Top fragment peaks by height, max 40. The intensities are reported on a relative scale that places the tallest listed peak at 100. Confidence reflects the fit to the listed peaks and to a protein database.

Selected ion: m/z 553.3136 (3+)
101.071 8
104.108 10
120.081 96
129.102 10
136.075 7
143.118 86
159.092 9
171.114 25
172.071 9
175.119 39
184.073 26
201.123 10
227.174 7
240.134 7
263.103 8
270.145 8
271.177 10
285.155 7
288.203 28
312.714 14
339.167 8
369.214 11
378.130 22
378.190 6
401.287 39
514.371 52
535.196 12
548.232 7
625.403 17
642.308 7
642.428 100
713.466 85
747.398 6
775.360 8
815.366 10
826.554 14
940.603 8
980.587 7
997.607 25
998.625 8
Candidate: GLFDDLGNLAQLLLR
Estimated confidence: 99%
Alternatives: -
PTMs: none | Error: -0.6 ppm | Intensity explained: 81% | Backbone bonds with an ion: 11 of 14 | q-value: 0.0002 | From protein: Leucine-rich repeat transmembrane protein FLRT1 (Flrt1, Q6RKD8) | Observed mass: 1656.919 Da | Order not fixed by the main ion series: G1-L2, F3-D5
Explained peaks:
101.071 8 immonium Q
104.108 10 ?
120.081 96 immonium F
129.102 10 ?
136.075 7 ?
143.118 86 a2+
159.092 9 ?
171.114 25 b2+
172.071 9 int GN
175.119 39 y1+
184.073 26 ?
201.123 10 ?
227.174 7 int LL
240.134 7 ?
263.103 8 int FD
270.145 8 ?
271.177 10 y2-NH3+
285.155 7 int LGN
288.203 28 y2+
312.714 14 ?
339.167 8 ?
369.214 11 ?
378.130 22 int FDD
378.190 6 ?
401.287 39 y3+
514.371 52 y4+
535.196 12 ?
548.232 7 b5+
625.403 17 y5-NH3+
642.308 7 ?
642.428 100 y5+
713.466 85 y6+
747.398 6 ?
775.360 8 ?
815.366 10 b8-NH3+
826.554 14 y7+
940.603 8 y8+
980.587 7 y9-NH3+
997.607 25 y9+
998.625 8 ?

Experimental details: The biological source of the sample is Mus musculus. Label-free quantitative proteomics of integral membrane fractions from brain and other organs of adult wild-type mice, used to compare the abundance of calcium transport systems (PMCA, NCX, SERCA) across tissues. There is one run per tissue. The sample: genotype: wild type; material: forebrain; extract: integral membrane fraction (carbonate-extracted); time: adult. Cleavage enzyme: trypsin.